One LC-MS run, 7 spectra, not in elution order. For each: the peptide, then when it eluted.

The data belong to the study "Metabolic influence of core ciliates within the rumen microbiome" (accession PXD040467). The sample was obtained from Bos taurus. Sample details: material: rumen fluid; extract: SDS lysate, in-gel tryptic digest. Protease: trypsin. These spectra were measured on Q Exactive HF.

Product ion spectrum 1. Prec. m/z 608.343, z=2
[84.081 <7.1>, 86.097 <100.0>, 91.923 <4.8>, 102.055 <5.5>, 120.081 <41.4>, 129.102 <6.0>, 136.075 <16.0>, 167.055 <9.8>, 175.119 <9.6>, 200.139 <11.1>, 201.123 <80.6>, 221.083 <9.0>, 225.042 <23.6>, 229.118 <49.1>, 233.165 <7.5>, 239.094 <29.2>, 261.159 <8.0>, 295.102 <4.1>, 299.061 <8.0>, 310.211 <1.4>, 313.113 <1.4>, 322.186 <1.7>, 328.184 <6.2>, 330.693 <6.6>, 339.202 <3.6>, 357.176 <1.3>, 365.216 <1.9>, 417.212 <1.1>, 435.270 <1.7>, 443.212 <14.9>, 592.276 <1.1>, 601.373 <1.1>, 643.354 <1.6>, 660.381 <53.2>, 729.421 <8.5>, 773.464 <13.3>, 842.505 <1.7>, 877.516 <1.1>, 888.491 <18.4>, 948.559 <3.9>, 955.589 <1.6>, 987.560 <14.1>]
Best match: DIVDIPQLFR - 99%
Fragment ions:
86.097 → L/I immonium
120.081 → F immonium
175.119 → y1
201.123 → a2
229.118 → b2
233.165 → internal LF-CO
261.159 → internal LF
322.186 → y2
328.184 → b3
330.693 → y5++
339.202 → internal IPQ
435.270 → y3
443.212 → b4
643.354 → y5-NH3
660.381 → y5
773.464 → y6
888.491 → y7
987.560 → y8
Recorded at 78.2 min

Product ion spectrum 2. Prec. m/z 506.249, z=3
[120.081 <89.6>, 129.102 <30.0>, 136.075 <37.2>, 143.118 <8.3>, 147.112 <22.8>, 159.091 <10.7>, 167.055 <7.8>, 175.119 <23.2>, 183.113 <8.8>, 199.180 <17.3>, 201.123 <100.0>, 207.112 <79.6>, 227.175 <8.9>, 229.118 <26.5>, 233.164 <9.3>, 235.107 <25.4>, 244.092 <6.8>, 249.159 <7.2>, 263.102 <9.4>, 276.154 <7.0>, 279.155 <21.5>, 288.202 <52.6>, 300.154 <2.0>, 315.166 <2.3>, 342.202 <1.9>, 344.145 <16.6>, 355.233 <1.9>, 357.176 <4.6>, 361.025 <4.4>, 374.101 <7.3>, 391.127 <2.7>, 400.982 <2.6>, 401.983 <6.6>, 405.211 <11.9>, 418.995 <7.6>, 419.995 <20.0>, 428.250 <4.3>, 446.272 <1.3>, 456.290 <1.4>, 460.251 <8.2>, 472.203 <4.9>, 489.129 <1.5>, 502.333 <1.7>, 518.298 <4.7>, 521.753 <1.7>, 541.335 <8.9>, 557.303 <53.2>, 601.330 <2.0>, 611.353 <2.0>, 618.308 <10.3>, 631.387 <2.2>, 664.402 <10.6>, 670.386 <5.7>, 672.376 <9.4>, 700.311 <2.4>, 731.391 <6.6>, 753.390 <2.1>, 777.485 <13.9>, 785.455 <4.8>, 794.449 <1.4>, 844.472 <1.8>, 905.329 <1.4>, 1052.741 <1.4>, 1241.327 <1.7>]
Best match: DLDIQDM(+15.99)LPGDLR - 99%
Fragment ions:
175.119 → y1
201.123 → a2
229.118 → b2
279.155 → y5++
288.202 → y2
342.202 → internal LDI
344.145 → b3
357.176 → internal DIQ
391.127 → internal QDM(+15.99)
460.251 → y4
472.203 → internal DIQD
521.753 → y9-H2O++
557.303 → y5
670.386 → y6
700.311 → b6
Recorded at 60.8 min

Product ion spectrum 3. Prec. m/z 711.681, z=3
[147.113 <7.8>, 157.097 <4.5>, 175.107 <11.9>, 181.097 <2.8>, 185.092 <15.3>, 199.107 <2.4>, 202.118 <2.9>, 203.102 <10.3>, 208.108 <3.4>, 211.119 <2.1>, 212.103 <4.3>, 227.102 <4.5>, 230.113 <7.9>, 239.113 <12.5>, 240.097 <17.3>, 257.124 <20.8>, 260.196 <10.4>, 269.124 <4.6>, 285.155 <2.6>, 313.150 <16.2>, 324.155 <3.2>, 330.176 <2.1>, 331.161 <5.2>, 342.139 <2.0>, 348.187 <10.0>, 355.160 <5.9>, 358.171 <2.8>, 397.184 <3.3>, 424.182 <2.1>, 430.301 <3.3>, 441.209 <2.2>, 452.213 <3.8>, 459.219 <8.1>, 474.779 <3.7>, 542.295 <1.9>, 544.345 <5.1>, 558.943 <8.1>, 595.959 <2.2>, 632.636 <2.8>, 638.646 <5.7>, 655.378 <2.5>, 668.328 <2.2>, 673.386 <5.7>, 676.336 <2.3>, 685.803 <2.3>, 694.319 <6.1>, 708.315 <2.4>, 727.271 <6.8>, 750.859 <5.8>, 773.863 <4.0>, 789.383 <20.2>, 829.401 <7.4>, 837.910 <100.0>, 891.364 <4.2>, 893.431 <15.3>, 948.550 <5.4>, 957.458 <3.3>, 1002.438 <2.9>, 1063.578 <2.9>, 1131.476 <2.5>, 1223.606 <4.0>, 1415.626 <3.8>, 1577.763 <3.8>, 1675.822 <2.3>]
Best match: TTQQPPEQC(+57.02)DFKENGLLK - 99%
Fragment ions:
147.113 → y1
175.107 → a2
185.092 → b2-H2O
199.107 → internal PE-CO
202.118 → internal TQ-CO
203.102 → b2
212.103 → internal TQ-H2O
227.102 → internal PE
230.113 → internal TQ
257.124 → internal QQ
260.196 → y2
285.155 → internal NGL
313.150 → b3-H2O
324.155 → internal PPE
331.161 → b3
355.160 → internal PEQ
358.171 → internal TQQ
430.301 → y4
441.209 → b4-H2O
452.213 → internal QPPE
459.219 → b4
474.779 → y8++
544.345 → y5
655.378 → y6-H2O
673.386 → y6
676.336 → y11++
727.271 → internal PPEQC(+57.02)D
789.383 → y13++
829.401 → y14-NH3++
837.910 → y14++
893.431 → y15-NH3++
948.550 → y8
957.458 → y16-NH3++
1063.578 → y9
1223.606 → y10
1577.763 → y13
Recorded at 27.9 min

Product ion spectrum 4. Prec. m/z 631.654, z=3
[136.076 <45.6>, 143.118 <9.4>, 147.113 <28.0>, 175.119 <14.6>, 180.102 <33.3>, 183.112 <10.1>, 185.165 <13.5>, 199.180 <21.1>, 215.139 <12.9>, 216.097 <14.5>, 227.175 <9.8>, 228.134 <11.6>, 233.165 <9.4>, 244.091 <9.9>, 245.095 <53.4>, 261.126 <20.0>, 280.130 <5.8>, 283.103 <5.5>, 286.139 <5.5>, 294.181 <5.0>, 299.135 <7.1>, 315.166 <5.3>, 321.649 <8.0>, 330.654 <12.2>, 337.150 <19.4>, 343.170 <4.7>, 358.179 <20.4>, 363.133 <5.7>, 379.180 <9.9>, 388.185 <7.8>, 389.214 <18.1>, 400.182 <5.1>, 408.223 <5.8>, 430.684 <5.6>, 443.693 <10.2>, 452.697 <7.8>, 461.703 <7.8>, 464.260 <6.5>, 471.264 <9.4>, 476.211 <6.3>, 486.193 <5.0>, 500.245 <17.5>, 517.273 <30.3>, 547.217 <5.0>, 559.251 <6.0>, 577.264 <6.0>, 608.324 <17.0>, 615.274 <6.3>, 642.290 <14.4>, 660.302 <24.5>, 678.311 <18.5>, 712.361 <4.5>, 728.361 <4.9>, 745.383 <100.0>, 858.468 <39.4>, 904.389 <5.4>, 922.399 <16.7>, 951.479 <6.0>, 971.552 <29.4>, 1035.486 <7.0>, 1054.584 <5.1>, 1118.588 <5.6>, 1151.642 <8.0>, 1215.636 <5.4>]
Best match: IM(+15.99)SQTTPM(+15.99)LILDQGNAK - 99%
Fragment ions:
147.113 → y1
199.180 → internal LI-CO
216.097 → internal SQ
227.175 → internal LI
244.091 → internal DQ
245.095 → internal PM(+15.99)
261.126 → b2
315.166 → y3-NH3
358.179 → internal PM(+15.99)L
363.133 → internal M(+15.99)SQ
389.214 → y4
471.264 → internal PM(+15.99)LI
476.211 → b4
500.245 → y5-NH3
517.273 → y5
559.251 → b5-H2O
577.264 → b5
608.324 → y11++
615.274 → y6-NH3
660.302 → b6-H2O
678.311 → b6
728.361 → y7-NH3
745.383 → y7
858.468 → y8
904.389 → b8-H2O
922.399 → b8
971.552 → y9
1035.486 → b9
1054.584 → y10-CH4SO
1118.588 → y10
1151.642 → y11-CH4SO
1215.636 → y11
Recorded at 38.0 min

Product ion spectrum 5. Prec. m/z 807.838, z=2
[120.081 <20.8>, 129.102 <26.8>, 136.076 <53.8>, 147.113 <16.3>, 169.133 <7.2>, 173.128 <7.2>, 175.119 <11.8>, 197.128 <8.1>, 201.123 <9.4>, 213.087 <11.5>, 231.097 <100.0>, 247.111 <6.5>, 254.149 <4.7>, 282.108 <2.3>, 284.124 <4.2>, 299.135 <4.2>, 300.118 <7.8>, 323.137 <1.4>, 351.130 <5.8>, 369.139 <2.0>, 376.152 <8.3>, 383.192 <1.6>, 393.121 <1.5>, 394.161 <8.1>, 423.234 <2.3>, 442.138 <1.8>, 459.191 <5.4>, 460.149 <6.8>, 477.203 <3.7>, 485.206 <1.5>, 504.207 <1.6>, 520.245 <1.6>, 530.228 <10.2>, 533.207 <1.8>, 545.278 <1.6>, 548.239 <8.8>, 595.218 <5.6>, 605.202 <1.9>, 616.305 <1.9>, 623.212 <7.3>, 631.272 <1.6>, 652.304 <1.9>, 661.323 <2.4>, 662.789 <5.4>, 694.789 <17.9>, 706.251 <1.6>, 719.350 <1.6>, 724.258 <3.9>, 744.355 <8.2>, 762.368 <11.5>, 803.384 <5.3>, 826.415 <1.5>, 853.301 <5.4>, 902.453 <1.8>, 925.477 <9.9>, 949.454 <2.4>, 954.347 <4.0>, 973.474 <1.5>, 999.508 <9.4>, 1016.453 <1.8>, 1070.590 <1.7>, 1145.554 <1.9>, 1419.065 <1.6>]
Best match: M(+15.99)VETALTPDSC(+57.02)YPD - 99%
Fragment ions:
136.076 → Y immonium
213.087 → y2-H2O
231.097 → y2
247.111 → b2
282.108 → internal PDS-H2O
300.118 → internal PDS
376.152 → b3
394.161 → y3
459.191 → b4-H2O
460.149 → internal PDSC(+57.02)
477.203 → b4
520.245 → a5
530.228 → b5-H2O
548.239 → b5
623.212 → y5-H2O
661.323 → b6
744.355 → b7-H2O
762.368 → b7
853.301 → y7
954.347 → y8
Recorded at 44.2 min

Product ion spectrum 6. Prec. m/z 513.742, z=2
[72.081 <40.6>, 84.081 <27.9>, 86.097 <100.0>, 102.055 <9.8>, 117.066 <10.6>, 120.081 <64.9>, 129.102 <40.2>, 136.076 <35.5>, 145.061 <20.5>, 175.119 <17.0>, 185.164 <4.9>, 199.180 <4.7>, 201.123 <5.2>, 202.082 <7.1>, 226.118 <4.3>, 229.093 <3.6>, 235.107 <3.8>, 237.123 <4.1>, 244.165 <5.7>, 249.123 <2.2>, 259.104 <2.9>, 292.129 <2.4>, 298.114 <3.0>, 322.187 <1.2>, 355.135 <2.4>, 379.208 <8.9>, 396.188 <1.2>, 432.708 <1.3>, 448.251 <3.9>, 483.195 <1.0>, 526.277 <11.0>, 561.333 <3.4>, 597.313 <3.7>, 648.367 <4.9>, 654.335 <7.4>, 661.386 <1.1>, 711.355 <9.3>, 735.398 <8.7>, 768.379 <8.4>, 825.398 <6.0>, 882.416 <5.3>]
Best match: SGGGGGGAFGFR - 99%
Fragment ions:
117.066 → a2
120.081 → F immonium
145.061 → b2
175.119 → y1
202.082 → b3
229.093 → internal GGGG
259.104 → b4
298.114 → b5-H2O
322.187 → y2
355.135 → b6-H2O
379.208 → y3
483.195 → b8-H2O
526.277 → y4
597.313 → y5
654.335 → y6
711.355 → y7
768.379 → y8
825.398 → y9
882.416 → y10
Recorded at 26.0 min

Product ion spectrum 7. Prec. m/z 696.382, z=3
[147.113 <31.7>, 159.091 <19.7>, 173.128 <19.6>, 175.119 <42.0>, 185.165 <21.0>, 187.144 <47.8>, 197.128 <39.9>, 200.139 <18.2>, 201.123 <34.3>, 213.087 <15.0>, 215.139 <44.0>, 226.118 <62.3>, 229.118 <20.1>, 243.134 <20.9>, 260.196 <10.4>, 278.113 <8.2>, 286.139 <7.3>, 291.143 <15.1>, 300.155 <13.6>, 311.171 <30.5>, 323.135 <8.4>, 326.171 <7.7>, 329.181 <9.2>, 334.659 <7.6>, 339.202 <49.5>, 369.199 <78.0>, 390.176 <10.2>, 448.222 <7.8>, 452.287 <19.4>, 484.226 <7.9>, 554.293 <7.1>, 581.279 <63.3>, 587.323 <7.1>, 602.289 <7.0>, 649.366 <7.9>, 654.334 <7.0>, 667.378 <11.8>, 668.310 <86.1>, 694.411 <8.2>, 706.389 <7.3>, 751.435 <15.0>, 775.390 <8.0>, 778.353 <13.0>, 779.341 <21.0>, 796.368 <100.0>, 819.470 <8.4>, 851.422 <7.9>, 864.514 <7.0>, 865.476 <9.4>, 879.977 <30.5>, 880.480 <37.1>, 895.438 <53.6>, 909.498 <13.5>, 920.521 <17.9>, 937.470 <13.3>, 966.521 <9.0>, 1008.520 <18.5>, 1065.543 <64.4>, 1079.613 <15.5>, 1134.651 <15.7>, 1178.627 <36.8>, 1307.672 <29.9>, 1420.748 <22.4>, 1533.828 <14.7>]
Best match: ITNPQLLELGLVQSPDGHR - 99%
Fragment ions:
175.119 → y1
187.144 → a2
197.128 → b2-H2O
213.087 → internal PD
215.139 → b2
226.118 → internal PQ
243.134 → internal LE
291.143 → y5++
300.155 → internal ELG
311.171 → b3-H2O
329.181 → b3
334.659 → y6++
339.202 → internal PQL
369.199 → y3
390.176 → y7-NH3++
448.222 → y8++
452.287 → internal PQLL
484.226 → y4
554.293 → b5
581.279 → y5
649.366 → b6-H2O
654.334 → y12++
667.378 → b6
668.310 → y6
694.411 → internal PQLLEL
778.353 → y7-H2O
779.341 → y7-NH3
796.368 → y7
879.977 → y16++
880.480 → y16++ isotope
895.438 → y8
909.498 → b8
1008.520 → y9
1065.543 → y10
1079.613 → b10
1178.627 → y11
1307.672 → y12
1420.748 → y13
1533.828 → y14
Recorded at 53.5 min